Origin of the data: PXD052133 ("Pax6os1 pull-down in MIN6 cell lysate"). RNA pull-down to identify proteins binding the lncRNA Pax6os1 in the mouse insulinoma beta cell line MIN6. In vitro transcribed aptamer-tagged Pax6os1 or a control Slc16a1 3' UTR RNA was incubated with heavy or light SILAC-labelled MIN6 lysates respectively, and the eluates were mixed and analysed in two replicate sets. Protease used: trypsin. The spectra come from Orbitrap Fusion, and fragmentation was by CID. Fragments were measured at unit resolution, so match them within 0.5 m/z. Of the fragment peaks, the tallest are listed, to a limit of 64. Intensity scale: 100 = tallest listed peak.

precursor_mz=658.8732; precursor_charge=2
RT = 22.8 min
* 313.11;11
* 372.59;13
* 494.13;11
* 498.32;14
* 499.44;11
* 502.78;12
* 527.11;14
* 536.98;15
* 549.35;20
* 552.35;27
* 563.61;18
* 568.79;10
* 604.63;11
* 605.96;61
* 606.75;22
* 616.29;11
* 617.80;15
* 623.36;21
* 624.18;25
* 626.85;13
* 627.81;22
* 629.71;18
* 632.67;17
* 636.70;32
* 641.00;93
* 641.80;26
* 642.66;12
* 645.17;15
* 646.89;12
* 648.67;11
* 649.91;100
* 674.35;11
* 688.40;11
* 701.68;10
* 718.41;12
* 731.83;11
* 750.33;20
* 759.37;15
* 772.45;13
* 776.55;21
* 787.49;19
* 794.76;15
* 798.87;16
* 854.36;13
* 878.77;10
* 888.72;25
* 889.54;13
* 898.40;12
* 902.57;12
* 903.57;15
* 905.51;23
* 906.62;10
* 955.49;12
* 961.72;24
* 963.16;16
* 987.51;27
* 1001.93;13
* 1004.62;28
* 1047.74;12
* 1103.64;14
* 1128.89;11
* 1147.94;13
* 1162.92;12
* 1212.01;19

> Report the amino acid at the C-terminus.
Lysine (K).

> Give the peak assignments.
776.55 y6+
905.51 y7+ +E
1004.62 y8+ +V
1103.64 y9+ +V
552.35 y9++
313.11 b3+ +VNV
1047.74 b9+
649.91 precursor-H2O++
906.62 y7+ iso1

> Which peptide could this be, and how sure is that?
VNVVEQEK[+8.0142]IDK[+8.0142]
ID confidence: secure

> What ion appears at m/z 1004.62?
m/z 1004.62 is y8+: the last 8 residues (VEQEKIDK), charge 1+.

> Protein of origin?
Alpha-enolase (Eno1, P17182), residues 82 to 92; it is shared, with other genes numbering 1.

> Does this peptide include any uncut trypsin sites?
Zero.